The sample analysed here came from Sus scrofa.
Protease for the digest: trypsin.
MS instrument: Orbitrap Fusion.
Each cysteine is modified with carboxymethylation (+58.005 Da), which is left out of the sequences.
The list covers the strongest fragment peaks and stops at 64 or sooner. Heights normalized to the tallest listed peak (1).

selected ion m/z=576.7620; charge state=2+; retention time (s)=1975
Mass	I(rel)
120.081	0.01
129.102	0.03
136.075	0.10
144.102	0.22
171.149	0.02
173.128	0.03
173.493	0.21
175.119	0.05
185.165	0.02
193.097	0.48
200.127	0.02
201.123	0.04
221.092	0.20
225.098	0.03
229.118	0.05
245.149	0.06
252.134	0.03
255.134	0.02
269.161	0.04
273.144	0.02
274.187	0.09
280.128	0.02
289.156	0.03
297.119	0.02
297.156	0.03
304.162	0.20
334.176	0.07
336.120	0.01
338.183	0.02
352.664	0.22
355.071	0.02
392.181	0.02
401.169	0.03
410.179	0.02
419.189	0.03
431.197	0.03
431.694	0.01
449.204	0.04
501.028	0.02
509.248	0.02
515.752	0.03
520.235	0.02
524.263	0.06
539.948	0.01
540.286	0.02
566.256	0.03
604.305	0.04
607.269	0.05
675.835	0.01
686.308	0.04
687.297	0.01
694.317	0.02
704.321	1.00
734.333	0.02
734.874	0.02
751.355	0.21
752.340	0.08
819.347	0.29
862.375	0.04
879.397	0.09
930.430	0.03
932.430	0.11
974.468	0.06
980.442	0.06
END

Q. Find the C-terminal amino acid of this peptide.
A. That is arginine (R).

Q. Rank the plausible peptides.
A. GYLDPSTDER, 99%

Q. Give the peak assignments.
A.
Y immonium	136.08
y1	175.12
a2	193.10
internal LD-28	201.12
b2	221.09
internal LD	229.12
y2	304.16
b3	334.18
y6^2	352.66
internal YLD	392.18
y7-18^2	401.17
y7^2	410.18
y3	419.19
b4-18	431.20
b4	449.20
y4	520.24
y5	607.27
y6-18	686.31
y6-17	687.30
y6	704.32
b7	734.33
y7	819.35
y8	932.43

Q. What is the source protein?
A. Plectin (A0A8D0NHE9), residues 4604 to 4613 (not unique: other genes encoding it, 28).